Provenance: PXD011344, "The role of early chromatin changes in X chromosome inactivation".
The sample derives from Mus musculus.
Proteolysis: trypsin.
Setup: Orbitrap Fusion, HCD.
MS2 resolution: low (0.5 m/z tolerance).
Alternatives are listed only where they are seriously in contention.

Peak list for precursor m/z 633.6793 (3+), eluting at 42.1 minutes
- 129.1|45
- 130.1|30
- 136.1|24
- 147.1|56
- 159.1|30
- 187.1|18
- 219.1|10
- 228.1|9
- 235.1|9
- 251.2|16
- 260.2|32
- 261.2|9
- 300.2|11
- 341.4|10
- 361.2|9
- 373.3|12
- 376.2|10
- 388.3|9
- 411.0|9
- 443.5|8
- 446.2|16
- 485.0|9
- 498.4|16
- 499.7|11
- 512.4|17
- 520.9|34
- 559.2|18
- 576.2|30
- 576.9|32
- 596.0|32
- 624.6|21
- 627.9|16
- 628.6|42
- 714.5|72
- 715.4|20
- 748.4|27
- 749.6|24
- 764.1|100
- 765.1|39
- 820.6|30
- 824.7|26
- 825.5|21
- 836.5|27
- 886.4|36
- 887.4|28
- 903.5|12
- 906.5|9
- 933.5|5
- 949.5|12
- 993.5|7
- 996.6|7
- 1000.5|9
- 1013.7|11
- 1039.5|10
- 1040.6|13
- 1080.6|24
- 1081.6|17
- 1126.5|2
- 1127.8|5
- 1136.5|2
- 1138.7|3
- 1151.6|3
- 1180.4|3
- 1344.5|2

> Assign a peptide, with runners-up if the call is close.
LDRQNMQHQLYVILK
Confidence in the match: high, 99%

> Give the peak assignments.
y1-H2O = 129.1 | imm Y = 136.1 | y1 = 147.1 | y3++ = 187.1 | y2 = 260.2 | y3 = 373.3 | b8++ = 512.4 | b9++ = 576.2 | y14+++ = 596.0 | parent-H2O+++ = 627.9 | b11++ = 714.5 | y6 = 748.4 | b12++ = 764.1 | b13++ = 820.6 | y13++ = 836.5 | b7 = 886.4 | y8-NH3 = 996.6 | y8 = 1013.7 | b9 = 1151.6

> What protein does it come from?
Centrosomal protein of 55 kDa (Cep55, Q8BT07), residues 367 to 381.

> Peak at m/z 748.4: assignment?
What appears at m/z 748.4 is y6, namely the last 6 residues (LYVILK), charge 1+.

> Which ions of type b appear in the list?
b7, b8, b9, b11, b12 and b13.